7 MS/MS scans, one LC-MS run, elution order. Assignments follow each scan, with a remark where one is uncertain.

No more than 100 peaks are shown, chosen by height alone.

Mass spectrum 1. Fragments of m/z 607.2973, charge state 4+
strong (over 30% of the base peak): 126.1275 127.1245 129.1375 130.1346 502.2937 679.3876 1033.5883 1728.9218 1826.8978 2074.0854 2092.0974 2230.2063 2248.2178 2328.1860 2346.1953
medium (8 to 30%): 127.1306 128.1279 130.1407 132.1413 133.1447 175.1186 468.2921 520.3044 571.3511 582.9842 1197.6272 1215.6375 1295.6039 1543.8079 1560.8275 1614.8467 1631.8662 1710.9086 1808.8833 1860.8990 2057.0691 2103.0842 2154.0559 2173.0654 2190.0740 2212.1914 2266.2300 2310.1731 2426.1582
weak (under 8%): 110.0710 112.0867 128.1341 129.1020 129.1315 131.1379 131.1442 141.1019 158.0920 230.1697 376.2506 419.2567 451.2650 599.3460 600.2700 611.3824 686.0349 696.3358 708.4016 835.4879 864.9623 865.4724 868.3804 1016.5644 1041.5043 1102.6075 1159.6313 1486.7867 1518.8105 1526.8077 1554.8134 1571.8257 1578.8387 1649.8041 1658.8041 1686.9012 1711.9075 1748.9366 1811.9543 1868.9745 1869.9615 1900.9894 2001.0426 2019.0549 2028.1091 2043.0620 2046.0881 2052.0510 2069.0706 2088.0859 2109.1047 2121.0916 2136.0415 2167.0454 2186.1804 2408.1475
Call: (tmtpro)-GGT(ph)PAGSTRGS(ph)PTRPNPPVR (80%) or (tmtpro)-GGT(ph)PAGS(ph)TRGSPTRPNPPVR (15%) or (tmtpro)-GGT(ph)PAGST(ph)RGSPTRPNPPVR (5%)
Localization is not certain.
Identified fragments (top candidate): y1 175.1186, y4 468.2921, y6 679.3876, y7 835.4879, y9 1033.5883, y15 1658.8041, y17 1826.8978, b2 419.2567, b3 600.2700, y1-NH3 158.0920, y4-NH3 451.2650, y9-NH3 1016.5644, y10-H3PO4 1102.6075, y11-H3PO4 1159.6313, y15-H3PO4 1560.8275, y16-H3PO4 1631.8662, y17-H3PO4 1728.9218, y17-H2O 1808.8833, y17-H3PO4²⁺ 864.9623, b3-H3PO4 502.2937, b4-H3PO4 599.3460, b11-H3PO4 1295.6039, b14-H3PO4 1649.8041, b16-H3PO4 1860.8990, b19-H3PO4 2154.0559, precursor 2426.1582, imm R-NH3 112.0867, tag reporter 126.1275, tag reporter 127.1245, tag reporter 127.1306, tag reporter 128.1279, tag reporter 128.1341, tag reporter 129.1315, tag reporter 129.1375, tag reporter 130.1346, tag reporter 130.1407, tag reporter 131.1379, tag reporter 131.1442, tag reporter 132.1413, tag reporter 133.1447

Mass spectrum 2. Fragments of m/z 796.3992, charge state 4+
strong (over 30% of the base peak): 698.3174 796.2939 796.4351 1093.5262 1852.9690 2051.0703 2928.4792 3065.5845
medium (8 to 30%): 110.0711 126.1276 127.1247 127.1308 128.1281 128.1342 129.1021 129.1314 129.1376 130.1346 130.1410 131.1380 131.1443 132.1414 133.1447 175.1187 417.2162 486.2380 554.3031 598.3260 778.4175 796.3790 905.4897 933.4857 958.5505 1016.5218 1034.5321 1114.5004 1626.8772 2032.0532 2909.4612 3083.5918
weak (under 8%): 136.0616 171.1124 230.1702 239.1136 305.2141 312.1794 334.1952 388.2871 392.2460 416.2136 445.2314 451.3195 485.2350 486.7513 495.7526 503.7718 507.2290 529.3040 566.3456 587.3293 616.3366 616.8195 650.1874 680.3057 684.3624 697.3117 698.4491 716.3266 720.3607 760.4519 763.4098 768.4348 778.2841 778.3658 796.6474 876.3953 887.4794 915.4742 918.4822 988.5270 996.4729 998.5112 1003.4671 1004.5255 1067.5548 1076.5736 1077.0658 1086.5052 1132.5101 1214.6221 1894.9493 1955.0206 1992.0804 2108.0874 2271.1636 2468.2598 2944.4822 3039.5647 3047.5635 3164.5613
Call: (tmtpro)-SHS(ph)PTHTPTPETK(tmtpro)PPTEDELHR (70%) or (tmtpro)-SHSPT(ph)HTPTPETK(tmtpro)PPTEDELHR (20%) or (tmtpro)-SHSPTHT(ph)PTPETK(tmtpro)PPTEDELHR (5%)
Localization is not certain.
Identified fragments (top candidate): y1 175.1187, y2 312.1794, y4 554.3031, y8 996.4729, y9 1093.5262, y10²⁺ 763.4098, y11 1626.8772, y13 1852.9690, y15 2051.0703, y15³⁺ 684.3624, b1 392.2460, b2 529.3040, b7 1132.5101, y13-NH3²⁺ 918.4822, y16-H2O²⁺ 1067.5548, y17-H2O 2271.1636, b3-H3PO4 598.3260, b5-H2O 876.3953, b6-H3PO4 933.4857, b6-H2O²⁺ 507.2290, b7-H3PO4 1034.5321, b7-H2O 1114.5004, b9-H3PO4²⁺ 616.8195, b13-H3PO4 1992.0804, int. TH 239.1136, int. PETK(tmtpro) 760.4519, int. PTPETK(tmtpro) 958.5505, imm H 110.0711, whole tag 305.2141, tag reporter 126.1276, tag reporter 127.1247, tag reporter 127.1308, tag reporter 128.1281, tag reporter 128.1342, tag reporter 129.1314, tag reporter 129.1376, tag reporter 130.1346, tag reporter 130.1410, tag reporter 131.1380, tag reporter 131.1443, tag reporter 132.1414, tag reporter 133.1447

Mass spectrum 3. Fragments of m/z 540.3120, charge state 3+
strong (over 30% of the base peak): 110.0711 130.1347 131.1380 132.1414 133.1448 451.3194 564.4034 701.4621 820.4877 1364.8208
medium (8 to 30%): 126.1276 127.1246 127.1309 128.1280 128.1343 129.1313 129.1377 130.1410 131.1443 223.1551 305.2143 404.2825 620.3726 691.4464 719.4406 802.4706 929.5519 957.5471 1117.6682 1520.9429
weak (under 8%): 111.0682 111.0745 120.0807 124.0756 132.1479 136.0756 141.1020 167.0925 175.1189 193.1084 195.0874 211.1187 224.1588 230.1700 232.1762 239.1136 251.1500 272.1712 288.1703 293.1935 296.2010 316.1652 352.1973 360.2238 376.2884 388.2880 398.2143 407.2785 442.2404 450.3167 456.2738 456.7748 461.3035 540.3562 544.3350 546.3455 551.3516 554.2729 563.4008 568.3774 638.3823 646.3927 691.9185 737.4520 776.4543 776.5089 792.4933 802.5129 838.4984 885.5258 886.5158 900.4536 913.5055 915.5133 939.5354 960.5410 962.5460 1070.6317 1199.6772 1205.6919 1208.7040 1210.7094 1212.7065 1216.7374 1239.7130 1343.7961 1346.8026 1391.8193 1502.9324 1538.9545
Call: (tmtpro)-VFS(ph)VTHIK(tmtpro) (98%)
Identified fragments: y1 451.3194, y2 564.4034, y3 701.4621, y4 802.5129, b1 404.2825, b2 551.3516, y7-H3PO4 1117.6682, b3-H3PO4 620.3726, b4-H3PO4 719.4406, b5-H3PO4 820.4877, b5-H2O 900.4536, b6-H3PO4 957.5471, b7-H3PO4 1070.6317, a1 376.2884, int. TH-CO 211.1187, int. HI-CO 223.1551, int. TH 239.1136, int. HI 251.1500, int. THI 352.1973, imm H 110.0711, imm F 120.0807, whole tag 305.2143, tag reporter 126.1276, tag reporter 127.1246, tag reporter 127.1309, tag reporter 128.1280, tag reporter 128.1343, tag reporter 129.1313, tag reporter 129.1377, tag reporter 130.1347, tag reporter 130.1410, tag reporter 131.1380, tag reporter 131.1443, tag reporter 132.1414, tag reporter 132.1479, tag reporter 133.1448, imm H iso1 111.0745, int. HI-CO iso1 224.1588

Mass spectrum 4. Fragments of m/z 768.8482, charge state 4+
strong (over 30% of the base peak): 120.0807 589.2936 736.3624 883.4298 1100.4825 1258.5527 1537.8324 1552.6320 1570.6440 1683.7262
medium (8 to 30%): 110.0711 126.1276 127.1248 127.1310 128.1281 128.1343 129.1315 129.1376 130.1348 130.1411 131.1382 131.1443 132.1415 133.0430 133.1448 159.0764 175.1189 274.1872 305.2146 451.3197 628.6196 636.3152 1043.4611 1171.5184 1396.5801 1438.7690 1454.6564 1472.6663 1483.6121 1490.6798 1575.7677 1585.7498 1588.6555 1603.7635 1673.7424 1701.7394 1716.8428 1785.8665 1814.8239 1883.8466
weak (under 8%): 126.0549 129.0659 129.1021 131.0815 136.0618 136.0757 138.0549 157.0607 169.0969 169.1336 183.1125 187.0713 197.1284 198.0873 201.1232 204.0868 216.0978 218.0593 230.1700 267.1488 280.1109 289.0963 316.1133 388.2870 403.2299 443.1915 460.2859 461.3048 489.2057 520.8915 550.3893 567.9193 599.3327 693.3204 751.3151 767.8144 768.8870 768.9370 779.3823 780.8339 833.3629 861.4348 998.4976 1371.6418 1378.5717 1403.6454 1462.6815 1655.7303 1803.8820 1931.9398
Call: (tmtpro)-ESDRS(ph)HSGSSSSLLSAGC(cam)FFGEEVR (45%) or (tmtpro)-ESDRSHS(ph)GSSSSLLSAGC(cam)FFGEEVR (30%) or (tmtpro)-ESDRSHSGS(ph)SSSLLSAGC(cam)FFGEEVR (15%)
Localization is not certain.
Identified fragments (top candidate): y1 175.1189, y2 274.1872, y3 403.2299, y5 589.2936, y6 736.3624, y7 883.4298, y8 1043.4611, y9 1100.4825, y10 1171.5184, y11 1258.5527, y12 1371.6418, b3 636.3152, b9³⁺ 443.1915, b11²⁺ 751.3151, b12 1588.6555, b13 1701.7394, b13³⁺ 567.9193, b14 1814.8239, b5-H3PO4 861.4348, b6-H3PO4 998.4976, b10-H2O 1396.5801, b11-H3PO4 1403.6454, b11-H2O 1483.6121, b12-H3PO4 1490.6798, b12-H2O 1570.6440, b13-H3PO4 1603.7635, b13-H2O 1683.7262, b14-H3PO4 1716.8428, b15-H3PO4 1803.8820, b15-H2O 1883.8466, b17-H3PO4 1931.9398, a13 1673.7424, int. AG 129.0659, int. SA-CO 131.0815, int. SA 159.0764, int. SL-H2O 183.1125, int. GE 187.0713, int. SAG-H2O 198.0873, int. SL 201.1232, int. SAG 216.0978, int. GC(cam) 218.0593, int. AGC(cam) 289.0963, int. GEE 316.1133, imm H 110.0711, imm F 120.0807, imm C(cam) 133.0430, whole tag 305.2146, tag reporter 126.1276, tag reporter 127.1248, tag reporter 127.1310, tag reporter 128.1281, tag reporter 128.1343, tag reporter 129.1315, tag reporter 129.1376, tag reporter 130.1348, tag reporter 130.1411, tag reporter 131.1382, tag reporter 131.1443, tag reporter 132.1415, tag reporter 133.1448

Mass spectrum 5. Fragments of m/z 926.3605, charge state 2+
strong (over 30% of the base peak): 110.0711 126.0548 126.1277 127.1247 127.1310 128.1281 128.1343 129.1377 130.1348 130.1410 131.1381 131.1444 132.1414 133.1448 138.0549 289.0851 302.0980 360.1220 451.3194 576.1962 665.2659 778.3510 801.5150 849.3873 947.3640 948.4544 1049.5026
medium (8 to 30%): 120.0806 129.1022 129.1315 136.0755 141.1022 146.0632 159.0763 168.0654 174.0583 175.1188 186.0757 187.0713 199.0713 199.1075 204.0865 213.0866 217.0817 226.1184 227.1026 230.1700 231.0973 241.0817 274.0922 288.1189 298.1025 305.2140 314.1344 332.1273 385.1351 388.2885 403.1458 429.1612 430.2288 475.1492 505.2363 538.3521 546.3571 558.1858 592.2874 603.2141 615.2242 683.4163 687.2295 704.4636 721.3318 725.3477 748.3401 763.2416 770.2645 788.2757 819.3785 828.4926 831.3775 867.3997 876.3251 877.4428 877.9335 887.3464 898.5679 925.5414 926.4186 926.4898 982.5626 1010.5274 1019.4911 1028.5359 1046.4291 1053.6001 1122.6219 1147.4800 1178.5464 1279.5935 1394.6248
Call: (ac)-MDADTETVALC(cam)SSSS(ph)R (45%) or (ac)-MDADTETVALC(cam)SSS(ph)SR (25%) or (ac)-MDADTETVALC(cam)SS(ph)SSR (25%)
Localization is not certain.
Identified fragments (top candidate): y1 175.1188, y5 603.2141, y6 763.2416, y7 876.3251, y8 947.3640, y9 1046.4291, y10 1147.4800, b1 174.0583, b2 289.0851, b3 360.1220, b4 475.1492, b5 576.1962, y5-H3PO4 505.2363, y6-H3PO4 665.2659, y7-H3PO4 778.3510, y8-H3PO4 849.3873, y9-H3PO4 948.4544, y10-H3PO4 1049.5026, y11-H3PO4 1178.5464, y12-H3PO4 1279.5935, y13-H3PO4 1394.6248, b5-H2O 558.1858, b6-H2O 687.2295, b7-H2O 788.2757, b8-H2O 887.3464, a1 146.0632, a3 332.1273, int. DA-CO 159.0763, int. DA 187.0713, int. DT-H2O 199.0713, int. TE-H2O 213.0866, int. DT 217.0817, int. TE 231.0973, int. ADT 288.1189, int. DAD 302.0980, int. DADT 403.1458, tag reporter 126.1277, tag reporter 127.1247, tag reporter 127.1310, tag reporter 128.1281, tag reporter 128.1343, tag reporter 129.1315, tag reporter 129.1377, tag reporter 130.1348, tag reporter 130.1410, tag reporter 131.1381, tag reporter 131.1444, tag reporter 132.1414, tag reporter 133.1448

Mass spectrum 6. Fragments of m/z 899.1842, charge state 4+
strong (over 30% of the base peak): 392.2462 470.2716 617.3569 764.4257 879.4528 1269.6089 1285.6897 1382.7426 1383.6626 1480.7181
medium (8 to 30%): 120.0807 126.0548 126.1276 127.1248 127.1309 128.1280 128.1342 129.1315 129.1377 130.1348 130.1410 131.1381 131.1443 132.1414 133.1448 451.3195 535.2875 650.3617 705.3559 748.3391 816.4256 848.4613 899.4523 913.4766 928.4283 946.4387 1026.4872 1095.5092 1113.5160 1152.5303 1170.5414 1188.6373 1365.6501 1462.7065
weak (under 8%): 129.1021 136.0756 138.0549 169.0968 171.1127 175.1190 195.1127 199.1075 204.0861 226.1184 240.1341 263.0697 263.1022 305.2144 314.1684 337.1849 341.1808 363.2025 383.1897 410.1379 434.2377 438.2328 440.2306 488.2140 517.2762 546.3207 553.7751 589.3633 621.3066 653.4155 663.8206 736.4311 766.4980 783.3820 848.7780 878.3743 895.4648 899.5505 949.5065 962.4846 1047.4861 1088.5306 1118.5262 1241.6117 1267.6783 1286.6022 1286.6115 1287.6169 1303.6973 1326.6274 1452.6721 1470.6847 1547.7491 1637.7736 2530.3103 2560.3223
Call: (tmtpro)-SPGAFDM(ox)SGVGGSLAESVGSPPPAATPTPT(ph)PPTR (99%)
Identified fragments: y1 175.1190, y4 470.2716, y6 748.3391, y8 946.4387, y9 1047.4861, y10 1118.5262, y12 1286.6115, y14 1480.7181, b1 392.2462, b3 546.3207, b4 617.3569, b5 764.4257, b6 879.4528, b7 1026.4872, b8 1113.5160, b9 1170.5414, b10 1269.6089, b11 1326.6274, b12 1383.6626, b13 1470.6847, y6-H3PO4 650.3617, y8-H3PO4 848.4613, y8-H2O 928.4283, y9-H3PO4 949.5065, y12-H3PO4 1188.6373, y13-H3PO4 1285.6897, y14-H3PO4 1382.7426, y14-H2O 1462.7065, b7-CH4SO 962.4846, b8-H2O 1095.5092, b9-H2O 1152.5303, b12-H2O 1365.6501, b13-H2O 1452.6721, a4 589.3633, a5 736.4311, a10 1241.6117, int. PA 169.0968, int. TP-CO 171.1127, int. PP 195.1127, int. TP 199.1075, int. PGA 226.1184, int. PAA 240.1341, int. DM(ox) 263.0697, int. FD 263.1022, int. LAE 314.1684, int. PPAA 337.1849, int. VGSP 341.1808, int. PPPA 363.2025, int. FDM(ox) 410.1379, int. PPPAA 434.2377, int. PPAAT 438.2328, int. PGAFD 488.2140, int. PPPAAT 535.2875, imm F 120.0807, whole tag 305.2144, tag reporter 126.1276, tag reporter 127.1248, tag reporter 127.1309, tag reporter 128.1280, tag reporter 128.1342, tag reporter 129.1315, tag reporter 129.1377, tag reporter 130.1348, tag reporter 130.1410, tag reporter 131.1381, tag reporter 131.1443, tag reporter 132.1414, tag reporter 133.1448, y12 iso1 1287.6169

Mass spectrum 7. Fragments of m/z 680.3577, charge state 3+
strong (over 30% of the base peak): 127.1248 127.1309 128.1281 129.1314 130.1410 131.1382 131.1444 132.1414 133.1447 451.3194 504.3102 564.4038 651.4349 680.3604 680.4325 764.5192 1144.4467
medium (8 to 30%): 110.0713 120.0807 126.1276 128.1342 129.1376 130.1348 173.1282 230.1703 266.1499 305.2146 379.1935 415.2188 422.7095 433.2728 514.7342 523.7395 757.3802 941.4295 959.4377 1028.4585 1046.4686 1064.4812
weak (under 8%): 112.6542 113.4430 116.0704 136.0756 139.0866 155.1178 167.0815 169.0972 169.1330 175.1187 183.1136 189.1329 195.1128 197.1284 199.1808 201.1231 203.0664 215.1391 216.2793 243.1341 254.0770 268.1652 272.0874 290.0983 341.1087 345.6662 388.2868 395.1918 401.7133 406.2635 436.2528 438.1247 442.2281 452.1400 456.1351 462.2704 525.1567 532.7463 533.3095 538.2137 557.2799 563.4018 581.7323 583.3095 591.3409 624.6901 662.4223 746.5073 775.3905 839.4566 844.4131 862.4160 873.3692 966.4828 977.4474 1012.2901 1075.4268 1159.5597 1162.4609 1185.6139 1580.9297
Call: (tmtpro)-QASS(ph)DSDSILSLK(tmtpro) (95%)
Identified fragments: y1 451.3194, y2 564.4038, y3 651.4349, y4 764.5192, b1 433.2728, b2 504.3102, b3 591.3409, b5 873.3692, b7 1075.4268, b8 1162.4609, y4-H2O 746.5073, b5-H3PO4 775.3905, b6-H3PO4 862.4160, b7-H3PO4 977.4474, b8-H3PO4 1064.4812, b8-H2O 1144.4467, precursor³⁺ 680.3604, int. SI-CO 173.1282, int. SI-H2O 183.1136, int. SI 201.1231, int. DS 203.0664, int. SDS-H2O 272.0874, int. SDS 290.0983, whole tag 305.2146, tag reporter 126.1276, tag reporter 127.1248, tag reporter 127.1309, tag reporter 128.1281, tag reporter 128.1342, tag reporter 129.1314, tag reporter 129.1376, tag reporter 130.1348, tag reporter 130.1410, tag reporter 131.1382, tag reporter 131.1444, tag reporter 132.1414, tag reporter 133.1447

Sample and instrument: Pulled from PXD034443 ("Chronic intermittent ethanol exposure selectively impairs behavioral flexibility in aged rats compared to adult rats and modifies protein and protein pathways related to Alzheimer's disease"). Organism of origin: Rattus norvegicus. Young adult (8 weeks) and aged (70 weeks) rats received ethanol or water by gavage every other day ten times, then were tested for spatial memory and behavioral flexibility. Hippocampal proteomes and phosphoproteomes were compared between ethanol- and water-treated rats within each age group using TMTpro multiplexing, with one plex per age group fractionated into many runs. Sample conditions: material: hippocampus; time: young adult (8 weeks old at start); extract: phosphopeptide enrichment; tmt mix: ethanol gavage and water gavage rats; fraction: 3. Protease used: trypsin. The instrument used was Q Exactive HF.